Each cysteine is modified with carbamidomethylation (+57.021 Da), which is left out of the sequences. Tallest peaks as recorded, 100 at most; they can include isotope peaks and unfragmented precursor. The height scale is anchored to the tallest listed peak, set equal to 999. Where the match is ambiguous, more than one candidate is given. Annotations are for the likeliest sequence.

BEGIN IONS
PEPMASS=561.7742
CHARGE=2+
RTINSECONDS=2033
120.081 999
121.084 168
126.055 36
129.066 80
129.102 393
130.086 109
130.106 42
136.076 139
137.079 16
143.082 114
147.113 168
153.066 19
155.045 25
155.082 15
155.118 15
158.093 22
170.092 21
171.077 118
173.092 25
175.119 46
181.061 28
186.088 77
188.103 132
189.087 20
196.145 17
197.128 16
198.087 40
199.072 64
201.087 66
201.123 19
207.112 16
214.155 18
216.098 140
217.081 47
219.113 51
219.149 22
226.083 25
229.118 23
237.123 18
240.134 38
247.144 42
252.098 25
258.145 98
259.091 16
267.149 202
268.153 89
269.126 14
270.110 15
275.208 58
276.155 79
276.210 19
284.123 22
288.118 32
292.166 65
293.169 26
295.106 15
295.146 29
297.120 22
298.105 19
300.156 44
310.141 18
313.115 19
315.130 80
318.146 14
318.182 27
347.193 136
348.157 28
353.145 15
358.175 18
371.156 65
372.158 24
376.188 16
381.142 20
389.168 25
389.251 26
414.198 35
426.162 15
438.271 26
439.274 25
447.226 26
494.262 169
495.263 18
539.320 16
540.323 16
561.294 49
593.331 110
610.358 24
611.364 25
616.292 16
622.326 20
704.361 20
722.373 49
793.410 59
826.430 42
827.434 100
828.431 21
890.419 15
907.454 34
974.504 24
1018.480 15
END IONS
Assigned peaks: 147.113 y1 +K, 276.155 y2 +E, 347.193 y3 +A, 494.262 y4 +F, 593.331 y5 +V, 722.373 y6 +E, 793.410 y7 +A, 907.454 y8 +N, 216.098 b2 +NT, 129.102 y1-18, 130.086 y1-17, 258.145 y2-18, 704.361 y6-18, 890.419 y8-17, 198.087 b2-18, 199.072 b2-17, 313.115 b3-17, 188.103 a2, 158.093 int(NA-28), 173.092 int(AE-28), 186.088 int(NA), 201.087 int(AE), 201.123 int(EV-28), 219.113 int(FA), 219.149 int(VF-28), 229.118 int(EV), 247.144 int(VF), 297.120 int(NAE-18), 300.156 int(AEV), 315.130 int(NAE), 318.182 int(VFA), 348.157 int(FAE), 358.175 int(EVF-18), 376.188 int(EVF), 414.198 int(NAEV), 447.226 int(AEVF), 120.081 immonium F, 121.084 immonium F 13C, 130.106 y1-18 13C, 495.263 y4 13C
Top hit: NTNAEVFAEK, 99%
Formula: C48H75N13O18
Theoretical neutral mass: 1121.5353 Da
Explained intensity: 63%
Bonds covered: 8 of 9
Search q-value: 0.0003

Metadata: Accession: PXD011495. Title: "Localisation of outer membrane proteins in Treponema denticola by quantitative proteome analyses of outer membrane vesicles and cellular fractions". The sample was sourced from Treponema denticola ATCC 35405. Sample details: strain: ATCC 35405. Proteins were digested with trypsin. For these measurements the instrument was Q Exactive and fragmentation was done by HCD.